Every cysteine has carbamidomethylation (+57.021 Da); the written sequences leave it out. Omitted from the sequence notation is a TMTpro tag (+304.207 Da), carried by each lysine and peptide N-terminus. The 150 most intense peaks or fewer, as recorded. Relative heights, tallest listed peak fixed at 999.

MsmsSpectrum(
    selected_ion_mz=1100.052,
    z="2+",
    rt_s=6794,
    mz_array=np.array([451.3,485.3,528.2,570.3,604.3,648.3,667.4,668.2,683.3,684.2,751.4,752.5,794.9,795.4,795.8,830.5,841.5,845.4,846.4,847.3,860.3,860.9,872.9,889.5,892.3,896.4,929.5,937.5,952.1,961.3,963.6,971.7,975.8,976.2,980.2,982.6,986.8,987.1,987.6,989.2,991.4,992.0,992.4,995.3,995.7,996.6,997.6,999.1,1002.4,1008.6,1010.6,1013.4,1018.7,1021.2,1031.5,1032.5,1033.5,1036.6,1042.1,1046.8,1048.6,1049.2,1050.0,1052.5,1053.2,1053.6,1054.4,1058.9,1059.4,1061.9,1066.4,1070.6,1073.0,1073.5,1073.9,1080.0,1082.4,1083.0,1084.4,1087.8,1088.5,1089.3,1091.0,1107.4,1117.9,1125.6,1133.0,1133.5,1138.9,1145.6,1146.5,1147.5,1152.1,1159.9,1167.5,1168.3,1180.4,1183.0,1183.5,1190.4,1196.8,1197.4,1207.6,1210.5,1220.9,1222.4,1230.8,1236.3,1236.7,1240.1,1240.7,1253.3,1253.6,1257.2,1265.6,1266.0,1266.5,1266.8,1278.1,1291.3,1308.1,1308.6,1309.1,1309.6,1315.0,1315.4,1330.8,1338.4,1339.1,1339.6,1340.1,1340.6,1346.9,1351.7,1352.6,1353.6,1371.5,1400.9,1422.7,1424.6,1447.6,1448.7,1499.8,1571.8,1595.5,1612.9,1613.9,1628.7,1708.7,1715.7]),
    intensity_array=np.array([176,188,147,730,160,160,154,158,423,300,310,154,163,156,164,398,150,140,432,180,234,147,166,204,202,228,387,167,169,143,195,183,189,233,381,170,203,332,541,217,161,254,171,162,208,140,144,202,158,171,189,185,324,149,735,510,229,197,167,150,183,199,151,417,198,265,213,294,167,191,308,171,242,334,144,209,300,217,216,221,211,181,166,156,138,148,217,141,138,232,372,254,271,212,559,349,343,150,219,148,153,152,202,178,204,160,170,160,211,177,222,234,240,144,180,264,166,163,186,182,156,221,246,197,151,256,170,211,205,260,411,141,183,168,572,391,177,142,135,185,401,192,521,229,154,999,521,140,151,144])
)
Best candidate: unknown

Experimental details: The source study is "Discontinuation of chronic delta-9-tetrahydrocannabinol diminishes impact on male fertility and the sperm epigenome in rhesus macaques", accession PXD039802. The sample comes from Macaca mulatta. Protein digestion was performed with trypsin. Acquisition instrument: Orbitrap Fusion. Fragment masses are of low resolution, good to about 0.5 m/z.